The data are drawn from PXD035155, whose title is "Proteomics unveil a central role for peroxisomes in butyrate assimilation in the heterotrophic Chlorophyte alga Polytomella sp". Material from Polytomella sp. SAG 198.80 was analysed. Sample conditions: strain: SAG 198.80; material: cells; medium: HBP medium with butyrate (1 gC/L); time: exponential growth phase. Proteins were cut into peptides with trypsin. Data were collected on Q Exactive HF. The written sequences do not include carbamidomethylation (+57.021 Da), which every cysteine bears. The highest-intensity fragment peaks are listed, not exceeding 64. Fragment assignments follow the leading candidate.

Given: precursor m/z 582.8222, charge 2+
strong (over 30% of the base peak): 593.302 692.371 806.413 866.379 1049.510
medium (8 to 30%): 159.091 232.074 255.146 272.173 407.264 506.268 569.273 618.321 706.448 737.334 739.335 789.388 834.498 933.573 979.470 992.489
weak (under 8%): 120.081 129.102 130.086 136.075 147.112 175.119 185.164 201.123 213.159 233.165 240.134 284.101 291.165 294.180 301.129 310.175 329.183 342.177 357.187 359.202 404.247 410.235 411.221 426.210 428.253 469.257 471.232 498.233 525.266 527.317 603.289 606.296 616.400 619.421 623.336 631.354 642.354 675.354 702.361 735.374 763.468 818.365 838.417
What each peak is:
y1 +K	147.112
y2 +F	294.180
y3 +L	407.264
y5 +LV	619.421
y6 +S	706.448
y7 +Q	834.498
y8 +V	933.573
b2 +AC	232.074
y1-H2O	129.102
y1-NH3	130.086
imm(F)	120.081
Best candidate: ACVQSLVLFK, high, 90%
Chemical formula: C53H89N13O14S | Calculated monoisotopic mass: 1163.6373 Da | Protein match: Golgi apparatus protein 1 (PPAR00522_LOCUS16388, A0A7S0YM23) | Location: 92-101
Probable second peptide in the scan: LGWNVSFSPR, charge 2, m/z 581.80; its peaks: y1 175.119, y3 359.202, b4 471.232, y4 506.268, y5 593.302, y6 692.371, y7 806.413, y8 992.489, y9 1049.510